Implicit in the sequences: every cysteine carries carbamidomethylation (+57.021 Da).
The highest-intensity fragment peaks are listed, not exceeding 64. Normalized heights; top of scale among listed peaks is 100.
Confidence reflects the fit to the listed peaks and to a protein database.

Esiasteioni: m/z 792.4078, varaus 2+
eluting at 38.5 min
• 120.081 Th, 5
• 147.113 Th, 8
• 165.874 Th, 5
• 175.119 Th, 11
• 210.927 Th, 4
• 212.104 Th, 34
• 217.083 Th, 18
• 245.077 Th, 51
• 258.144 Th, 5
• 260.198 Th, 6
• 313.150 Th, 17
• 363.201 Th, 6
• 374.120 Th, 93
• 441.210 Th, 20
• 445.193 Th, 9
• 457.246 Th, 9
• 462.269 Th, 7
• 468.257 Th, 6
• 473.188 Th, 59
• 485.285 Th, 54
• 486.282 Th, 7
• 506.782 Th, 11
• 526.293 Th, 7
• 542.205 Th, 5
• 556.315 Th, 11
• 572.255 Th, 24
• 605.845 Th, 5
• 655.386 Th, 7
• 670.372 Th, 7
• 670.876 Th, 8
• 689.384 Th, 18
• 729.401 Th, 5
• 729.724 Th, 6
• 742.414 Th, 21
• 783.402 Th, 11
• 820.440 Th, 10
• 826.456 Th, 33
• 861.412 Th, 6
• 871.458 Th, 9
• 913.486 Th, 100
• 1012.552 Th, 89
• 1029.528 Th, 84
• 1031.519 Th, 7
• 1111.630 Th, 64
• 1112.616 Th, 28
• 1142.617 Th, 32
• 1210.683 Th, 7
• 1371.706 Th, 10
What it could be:
* DEEVVVSHNIVTSR | high
Modifications: none
Precursor mass error: +3.8 ppm
Explained intensity: 60%
Cleavages seen: 9 of 13
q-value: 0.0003
From protein: Type 1 glutamine amidotransferase (PV946_04395, A0AAP3YD36)
Fragment ions:
m/z 913.486: y8
m/z 374.120: b3
m/z 1012.552: y9
m/z 1111.630: y10
m/z 473.188: b4
m/z 245.077: b2
m/z 826.456: y7
m/z 572.255: b5
m/z 217.083: a2
m/z 556.315: y10++
m/z 506.782: y9++
m/z 175.119: y1
m/z 783.402: prec-H2O++
m/z 445.193: a4
m/z 457.246: y8++
m/z 670.876: y12++ iso1
m/z 462.269: y4
m/z 670.372: y12++
m/z 1210.683: y11
m/z 363.201: y3
m/z 605.845: y11++

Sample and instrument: Source species: Bacillus amyloliquefaciens. Recorded for this sample: strain: Ba168 (CGMCC 6462); material: culture supernatant proteins; medium: inorganic nitrogen medium (glucose, ammonium sulfate); time: 72 h; extract: ammonium sulfate precipitate, tryptic digest. Protein cleavage by trypsin. Instrument: Q Exactive.